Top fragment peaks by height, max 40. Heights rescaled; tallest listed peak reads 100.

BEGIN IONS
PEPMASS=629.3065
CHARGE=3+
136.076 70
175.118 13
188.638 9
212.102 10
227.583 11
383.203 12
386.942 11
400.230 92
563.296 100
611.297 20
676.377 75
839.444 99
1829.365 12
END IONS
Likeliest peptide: LSNSNSQSTQYLYPQR
P(correct): 0.90
Other candidates: none in contention
PTMs: none; Bonds covered: 5 of 15; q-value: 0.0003; Source protein: Forkhead box protein K1 (LOC113508737, A0A7E5X527); Protein positions: 418-433; Protein's organism: Trichoplusia ni
Peak assignments:
imm. Y	136.076
y1	175.118
y3-NH3	383.203
y3	400.230
y4	563.296
y5	676.377
y6	839.444

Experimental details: The study covers Spodoptera frugiperda and Trichoplusia ni. The digest was prepared with trypsin. Note that fragments of known charge are reported as if singly charged.